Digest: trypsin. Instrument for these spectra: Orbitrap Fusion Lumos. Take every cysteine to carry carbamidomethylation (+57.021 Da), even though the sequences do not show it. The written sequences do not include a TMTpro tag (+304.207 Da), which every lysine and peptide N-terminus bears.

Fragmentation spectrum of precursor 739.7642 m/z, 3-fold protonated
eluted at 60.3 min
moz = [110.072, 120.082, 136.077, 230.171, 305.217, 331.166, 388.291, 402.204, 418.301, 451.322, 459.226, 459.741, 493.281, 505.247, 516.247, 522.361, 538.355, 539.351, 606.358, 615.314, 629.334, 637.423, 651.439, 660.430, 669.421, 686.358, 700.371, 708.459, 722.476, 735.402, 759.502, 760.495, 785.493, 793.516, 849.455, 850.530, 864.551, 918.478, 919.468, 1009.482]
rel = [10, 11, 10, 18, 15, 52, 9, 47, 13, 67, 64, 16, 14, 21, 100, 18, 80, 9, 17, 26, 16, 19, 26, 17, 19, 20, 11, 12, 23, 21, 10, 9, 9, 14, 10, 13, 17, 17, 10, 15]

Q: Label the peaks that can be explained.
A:
- 120.082: Imm-F
- 305.217: whole tag
- 451.322: y1
- 493.281: b2
- 522.361: y2
- 539.351: y7-H2O 2+
- 606.358: b3
- 669.421: y3
- 735.402: b4
- 849.455: b5
- 1009.482: b6

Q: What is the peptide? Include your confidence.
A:
* GMLENCILLSLFAK, confident, 99%

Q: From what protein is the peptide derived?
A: Succinate dehydrogenase assembly factor 2, mitochondrial (Sdhaf2, Q8C6I2), residues 76 to 89.

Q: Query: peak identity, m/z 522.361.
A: The ion y2 gives the peak at m/z 522.361; it corresponds to the last 2 residues (AK), charge 1+.

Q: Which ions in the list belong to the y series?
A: y1, y2 and y3.

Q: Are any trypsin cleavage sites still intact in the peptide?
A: The peptide contains none.